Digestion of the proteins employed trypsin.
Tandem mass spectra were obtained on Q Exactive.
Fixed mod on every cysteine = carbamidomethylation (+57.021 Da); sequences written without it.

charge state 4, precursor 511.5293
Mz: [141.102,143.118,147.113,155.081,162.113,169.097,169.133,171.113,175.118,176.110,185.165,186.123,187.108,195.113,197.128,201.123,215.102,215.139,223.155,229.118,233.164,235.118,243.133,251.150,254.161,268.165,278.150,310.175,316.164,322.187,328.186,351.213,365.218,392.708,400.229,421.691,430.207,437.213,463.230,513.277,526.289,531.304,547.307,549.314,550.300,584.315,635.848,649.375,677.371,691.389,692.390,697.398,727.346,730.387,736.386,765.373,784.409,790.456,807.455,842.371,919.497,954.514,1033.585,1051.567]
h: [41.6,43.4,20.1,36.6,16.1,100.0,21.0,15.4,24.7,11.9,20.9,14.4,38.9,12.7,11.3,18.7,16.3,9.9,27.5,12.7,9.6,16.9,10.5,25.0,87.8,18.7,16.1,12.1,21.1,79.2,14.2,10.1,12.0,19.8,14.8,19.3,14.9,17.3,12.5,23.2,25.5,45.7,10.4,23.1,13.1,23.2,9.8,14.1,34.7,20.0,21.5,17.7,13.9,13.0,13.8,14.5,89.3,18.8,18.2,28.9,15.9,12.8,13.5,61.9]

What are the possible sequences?
RPPPTQPAFPGLPHIDFR
Chance of being right: 0.99
Next best: n/a

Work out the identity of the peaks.
175.118 → y1
176.110 → b3^2
254.161 → b2
268.165 → internal-PGL
316.164 → internal-PAF
322.187 → y2
351.213 → b3
365.218 → internal-PGLP
392.708 → y6^2
437.213 → y3
463.230 → internal-PHID
526.289 → y9^2
531.304 → b5-18
549.314 → b5
550.300 → y4
649.375 → a6
677.371 → b6
784.409 → y6
954.514 → y8
1051.567 → y9

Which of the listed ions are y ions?
y1, y2, y3, y4, y6, y8 and y9.

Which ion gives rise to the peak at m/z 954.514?
m/z 954.514 = y8; the last 8 residues (GLPHIDFR), charge 1+.

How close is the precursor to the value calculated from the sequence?
The m/z calculates to 511.5285, so the error is +1.5 ppm.

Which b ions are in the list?
b2, b3, b5 and b6.